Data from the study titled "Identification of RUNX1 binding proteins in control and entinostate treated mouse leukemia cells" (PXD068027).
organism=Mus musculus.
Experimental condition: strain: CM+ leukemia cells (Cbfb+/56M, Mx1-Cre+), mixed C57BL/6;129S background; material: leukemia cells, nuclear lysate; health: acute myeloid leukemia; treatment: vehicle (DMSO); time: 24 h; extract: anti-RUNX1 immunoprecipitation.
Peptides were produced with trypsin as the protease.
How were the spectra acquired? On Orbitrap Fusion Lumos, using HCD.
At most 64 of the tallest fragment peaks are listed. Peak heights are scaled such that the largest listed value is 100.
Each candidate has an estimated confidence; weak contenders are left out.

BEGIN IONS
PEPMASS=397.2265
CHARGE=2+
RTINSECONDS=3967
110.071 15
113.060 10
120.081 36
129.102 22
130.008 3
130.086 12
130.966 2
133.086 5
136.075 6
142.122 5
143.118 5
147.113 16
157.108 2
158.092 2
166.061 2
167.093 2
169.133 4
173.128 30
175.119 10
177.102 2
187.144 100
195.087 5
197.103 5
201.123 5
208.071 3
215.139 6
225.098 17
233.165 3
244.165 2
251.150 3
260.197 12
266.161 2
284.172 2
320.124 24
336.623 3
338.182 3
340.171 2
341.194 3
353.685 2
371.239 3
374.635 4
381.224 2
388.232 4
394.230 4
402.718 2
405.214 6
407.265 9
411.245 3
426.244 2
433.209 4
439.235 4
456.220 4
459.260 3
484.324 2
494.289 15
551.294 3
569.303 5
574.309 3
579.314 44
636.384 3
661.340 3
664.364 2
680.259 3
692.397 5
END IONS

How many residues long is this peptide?
The peptide is 7 residues long.

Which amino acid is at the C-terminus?
Lysine, i.e. K.

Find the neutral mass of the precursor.
792.438 Da, which is the difference m/z − 1.00728 multiplied by 2.

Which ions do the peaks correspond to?
y1: 147.113
y2: 260.197
y3: 407.265
y5: 579.314
y6: 692.397
b2: 215.139
y1-H2O: 129.102
y1-NH3: 130.086
a2: 187.144
a3: 244.165
internal-GDF: 320.124
internal-IGDF: 433.209
F immonium: 120.081

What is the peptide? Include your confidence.
TIGDFLK (high, 90%)

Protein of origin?
2'-5'-oligoadenylate synthase 3 (Oas3, Q8VI93), residues 1073 to 1079 (other genes whose proteins hold it: 2).

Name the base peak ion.
You are looking at a2 at m/z 187.144, which corresponds to the first 2 residues (TI), charge 1+, minus CO.

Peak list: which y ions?
y1, y2, y3, y5 and y6.